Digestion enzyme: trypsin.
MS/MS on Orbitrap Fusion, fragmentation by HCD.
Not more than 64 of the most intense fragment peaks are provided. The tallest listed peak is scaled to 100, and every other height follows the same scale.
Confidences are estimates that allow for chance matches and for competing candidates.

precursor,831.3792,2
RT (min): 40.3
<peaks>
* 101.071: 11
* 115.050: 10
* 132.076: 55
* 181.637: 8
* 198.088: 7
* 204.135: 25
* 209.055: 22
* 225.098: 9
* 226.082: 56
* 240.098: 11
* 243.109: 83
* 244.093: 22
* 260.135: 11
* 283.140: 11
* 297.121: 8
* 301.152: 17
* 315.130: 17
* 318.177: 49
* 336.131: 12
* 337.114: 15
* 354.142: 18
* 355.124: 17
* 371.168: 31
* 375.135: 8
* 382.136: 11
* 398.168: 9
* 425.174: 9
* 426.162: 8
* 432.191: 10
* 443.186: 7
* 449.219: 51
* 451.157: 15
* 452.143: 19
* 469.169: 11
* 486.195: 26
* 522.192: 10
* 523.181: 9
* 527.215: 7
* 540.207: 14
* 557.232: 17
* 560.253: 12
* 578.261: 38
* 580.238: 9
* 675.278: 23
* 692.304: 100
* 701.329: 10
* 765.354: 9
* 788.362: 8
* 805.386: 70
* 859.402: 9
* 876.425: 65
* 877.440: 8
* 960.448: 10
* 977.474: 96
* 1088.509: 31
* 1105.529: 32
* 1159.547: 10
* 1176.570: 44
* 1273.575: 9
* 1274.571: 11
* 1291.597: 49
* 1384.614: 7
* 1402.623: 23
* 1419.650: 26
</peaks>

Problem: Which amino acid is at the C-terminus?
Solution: That is lysine (K).

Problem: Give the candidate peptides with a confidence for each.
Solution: NQQDAQTAINEMNGK [99%]

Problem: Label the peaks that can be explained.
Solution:
| m/z | ion |
|---|---|
| 101.071 | immonium Q |
| 204.135 | y2+ |
| 225.098 | b2-H2O+ |
| 226.082 | b2-NH3+ |
| 243.109 | b2+ |
| 244.093 | internal QD |
| 301.152 | y3-NH3+ |
| 315.130 | internal QDA |
| 318.177 | y3+ |
| 354.142 | b3-NH3+ |
| 371.168 | b3+ |
| 375.135 | internal NEM |
| 432.191 | y4-NH3+ |
| 443.186 | internal QQDA |
| 449.219 | y4+ |
| 469.169 | b4-NH3+ |
| 486.195 | b4+ |
| 540.207 | b5-NH3+ |
| 557.232 | b5+ |
| 560.253 | y5-H2O+ |
| 578.261 | y5+ |
| 675.278 | y6-NH3+ |
| 692.304 | y6+ |
| 701.329 | y13-H2O++ |
| 765.354 | y14-H2O++ |
| 788.362 | y7-NH3+ |
| 805.386 | y7+ |
| 859.402 | y8-NH3+ |
| 876.425 | y8+ |
| 960.448 | y9-NH3+ |
| 977.474 | y9+ |
| 1088.509 | y10-NH3+ |
| 1105.529 | y10+ |
| 1159.547 | y11-NH3+ |
| 1176.570 | y11+ |
| 1273.575 | y12-H2O+ |
| 1274.571 | y12-NH3+ |
| 1291.597 | y12+ |
| 1402.623 | y13-NH3+ |
| 1419.650 | y13+ |

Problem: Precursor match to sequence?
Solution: m/z (calc) = 831.3810; error = -2.2 ppm.